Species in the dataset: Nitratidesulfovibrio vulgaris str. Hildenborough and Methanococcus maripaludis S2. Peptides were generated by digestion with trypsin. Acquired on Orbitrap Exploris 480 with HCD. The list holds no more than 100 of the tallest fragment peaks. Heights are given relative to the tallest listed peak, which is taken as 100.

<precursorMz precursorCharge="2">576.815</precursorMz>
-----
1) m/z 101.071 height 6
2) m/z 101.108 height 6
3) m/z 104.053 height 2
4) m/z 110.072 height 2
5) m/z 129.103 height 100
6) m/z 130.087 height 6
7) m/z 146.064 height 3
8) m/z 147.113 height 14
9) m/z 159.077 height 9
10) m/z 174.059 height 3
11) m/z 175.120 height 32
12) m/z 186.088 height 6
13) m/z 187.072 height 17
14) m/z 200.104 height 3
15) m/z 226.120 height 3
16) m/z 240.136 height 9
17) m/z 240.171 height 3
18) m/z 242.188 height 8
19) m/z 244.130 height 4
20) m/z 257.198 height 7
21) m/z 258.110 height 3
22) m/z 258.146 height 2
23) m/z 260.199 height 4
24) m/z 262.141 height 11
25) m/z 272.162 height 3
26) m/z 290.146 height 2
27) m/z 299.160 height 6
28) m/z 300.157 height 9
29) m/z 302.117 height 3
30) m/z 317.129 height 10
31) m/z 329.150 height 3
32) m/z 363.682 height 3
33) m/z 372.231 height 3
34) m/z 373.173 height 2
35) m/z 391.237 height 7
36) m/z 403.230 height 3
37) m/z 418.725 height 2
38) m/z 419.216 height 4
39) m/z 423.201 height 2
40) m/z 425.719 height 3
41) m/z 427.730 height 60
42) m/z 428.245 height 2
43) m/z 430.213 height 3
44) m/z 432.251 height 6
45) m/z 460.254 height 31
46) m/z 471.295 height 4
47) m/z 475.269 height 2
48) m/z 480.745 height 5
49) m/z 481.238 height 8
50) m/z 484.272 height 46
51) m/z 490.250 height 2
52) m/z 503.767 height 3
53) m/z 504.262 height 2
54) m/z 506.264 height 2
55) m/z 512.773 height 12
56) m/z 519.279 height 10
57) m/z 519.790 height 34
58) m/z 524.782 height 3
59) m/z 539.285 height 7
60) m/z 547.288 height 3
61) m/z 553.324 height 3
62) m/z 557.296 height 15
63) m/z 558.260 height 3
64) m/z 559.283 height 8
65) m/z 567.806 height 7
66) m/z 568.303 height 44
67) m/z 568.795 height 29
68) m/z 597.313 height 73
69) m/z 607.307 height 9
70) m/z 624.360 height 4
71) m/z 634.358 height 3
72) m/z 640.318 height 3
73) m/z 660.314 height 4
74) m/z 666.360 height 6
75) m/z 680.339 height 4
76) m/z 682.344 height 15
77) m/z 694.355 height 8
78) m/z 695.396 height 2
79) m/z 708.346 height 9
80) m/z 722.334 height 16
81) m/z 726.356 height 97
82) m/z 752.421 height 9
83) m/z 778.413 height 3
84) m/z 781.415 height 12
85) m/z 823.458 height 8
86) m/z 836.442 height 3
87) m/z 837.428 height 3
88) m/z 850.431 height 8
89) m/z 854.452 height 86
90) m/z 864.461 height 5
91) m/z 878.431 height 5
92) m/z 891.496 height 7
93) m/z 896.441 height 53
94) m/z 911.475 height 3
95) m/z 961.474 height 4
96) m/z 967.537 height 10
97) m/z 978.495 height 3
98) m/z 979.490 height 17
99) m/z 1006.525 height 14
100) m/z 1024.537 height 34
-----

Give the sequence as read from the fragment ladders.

Precursor neutral mass is 1151.615 Da (m/z 576.815, charge state 2+).

y fragments, read from the C-terminus, starting with one water and one proton (19.018):
y1 147.113: +128.095 = K
y2 262.141: +115.028 = D
y4 432.251: +170.110 = a gap that may be A + V, or G + L/I (this step gives no order)
y5 519.279: +87.028 = S
y6 682.344: +163.065 = Y
y7 781.415: +99.071 = V
y8 896.441: +115.026 = D
y9 1024.537: +128.096 = K
The last y ion falls 128.09 short of MH+, which corresponds to K

b series, read from the N-terminus, starting from a proton (1.007):
b2 257.198: +256.191 = perhaps K + K
b4 471.295: +214.097 = a gap that may be D + V (this step gives no order)
b5 634.358: +163.063 = Y
b7 778.413: +144.055 = a gap that may be G + S (this step gives no order)
b8 891.496: +113.083 = L/I
b9 1006.525: +115.029 = D
MH+ - H2O - last b ion: 128.09 = K

Joining the ladders at b 778.413 and y 432.251: 57.03 = G

Calculated mass 1151.619 Da; matched peptide KKDVYSGLDK. The ladders do not distinguish L from I.

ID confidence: 0.90
Assignments: 129.103 (y(1)-H2O+), 896.441 (y(8)+), 568.303 (precursor-NH3++), 1024.537 (y(9)+), 682.344 (y(6)+), 147.113 (y(1)+), 1006.525 (b(9)+), 781.415 (y(7)+), 512.773 (y(9)++), 262.141 (y(2)+), 519.279 (y(5)+), 240.136 (internal SGL-H2O), 891.496 (b(8)+), 257.198 (b(2)+), 432.251 (y(4)+), 130.087 (y(1)-NH3+), 101.108 (a(1)+), 878.431 (y(8)-H2O+), 471.295 (b(4)+), 244.130 (y(2)-H2O+), 503.767 (b(9)++), 778.413 (b(7)+), 634.358 (b(5)+), 240.171 (b(2)-NH3+), 258.146 (internal SGL), 506.264 (internal KDVY), 373.173 (internal SGLD), 504.262 (y(9)-NH3++)
Further peaks fit a co-eluting peptide: DAIKEHGLDR, charge 2, m/z 577.30; its peaks: 175.120 (y(1)+), 187.072 (b(2)+), 290.146 (y(2)+), 300.157 (b(3)+), 403.230 (y(3)+), 460.254 (y(4)+), 557.296 (b(5)+), 597.313 (y(5)+), 694.355 (b(6)+), 726.356 (y(6)+), 854.452 (y(7)+), 864.461 (b(8)+), 967.537 (y(8)+), 979.490 (b(9)+)